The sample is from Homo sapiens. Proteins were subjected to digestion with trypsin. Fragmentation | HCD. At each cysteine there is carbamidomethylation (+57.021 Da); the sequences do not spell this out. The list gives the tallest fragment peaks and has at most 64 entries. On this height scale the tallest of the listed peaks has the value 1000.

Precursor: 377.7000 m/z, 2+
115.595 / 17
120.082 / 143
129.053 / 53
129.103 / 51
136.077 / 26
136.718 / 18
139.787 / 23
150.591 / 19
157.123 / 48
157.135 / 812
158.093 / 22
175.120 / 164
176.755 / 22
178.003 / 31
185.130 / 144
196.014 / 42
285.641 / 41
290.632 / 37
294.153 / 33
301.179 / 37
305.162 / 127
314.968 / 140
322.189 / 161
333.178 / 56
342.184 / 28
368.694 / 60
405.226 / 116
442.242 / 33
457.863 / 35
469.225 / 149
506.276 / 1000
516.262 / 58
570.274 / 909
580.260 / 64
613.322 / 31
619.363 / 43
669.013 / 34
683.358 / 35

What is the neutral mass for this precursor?
The calculation (m/z − 1.00728) × 2 returns 753.385 Da.

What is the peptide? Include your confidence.
* ALTM(+15.99)FR [near certain, 99%]

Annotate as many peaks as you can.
{"Imm-F": 120.082, "a2": 157.135, "y1-NH3": 158.093, "y1": 175.120, "b2": 185.130, "y4++": 285.641, "y2-NH3": 305.162, "y2": 322.189, "y5-H2O++": 333.178, "y5++": 342.184, "precursor-H2O++": 368.694, "y3-CH4SO": 405.226, "y3": 469.225, "y4-CH4SO": 506.276, "y4": 570.274, "y5-CH4SO": 619.363, "y5": 683.358}

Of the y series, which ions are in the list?
y1, y2, y3, y4 and y5.

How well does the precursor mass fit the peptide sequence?
The calculated m/z comes out at 377.6994, for an error of +1.5 ppm.